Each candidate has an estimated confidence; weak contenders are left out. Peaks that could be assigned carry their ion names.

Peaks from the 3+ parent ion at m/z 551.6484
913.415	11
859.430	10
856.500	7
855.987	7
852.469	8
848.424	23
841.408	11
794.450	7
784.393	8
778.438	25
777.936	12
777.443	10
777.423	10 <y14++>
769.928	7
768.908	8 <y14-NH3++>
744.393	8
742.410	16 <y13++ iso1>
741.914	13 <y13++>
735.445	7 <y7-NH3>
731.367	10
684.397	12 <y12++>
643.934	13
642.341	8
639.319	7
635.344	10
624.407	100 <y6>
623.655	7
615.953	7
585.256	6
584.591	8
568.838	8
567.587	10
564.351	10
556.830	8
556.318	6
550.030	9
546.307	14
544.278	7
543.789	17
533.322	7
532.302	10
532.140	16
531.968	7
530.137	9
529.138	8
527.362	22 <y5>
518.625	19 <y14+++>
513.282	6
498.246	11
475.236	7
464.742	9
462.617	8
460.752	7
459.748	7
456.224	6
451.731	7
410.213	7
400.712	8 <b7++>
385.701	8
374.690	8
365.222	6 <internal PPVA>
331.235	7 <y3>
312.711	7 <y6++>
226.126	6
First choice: VADKKEETQPPVALK
P(correct): 99%
Theoretical neutral mass: 1651.9145 Da; Mass error: +5.4 ppm; Bonds covered: 7 of 14; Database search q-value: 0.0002; Neutral mass: 1651.923 Da; Residues whose order the peaks leave open: K4-E7, T8-Q9, P11-V12, A13-K15

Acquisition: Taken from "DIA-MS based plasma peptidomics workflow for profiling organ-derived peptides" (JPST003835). The material is from Mus musculus. Recorded for this sample: material: liver; extract: endogenous peptide extract. Enzyme: none (no digestion step). MS instrument: timsTOF HT.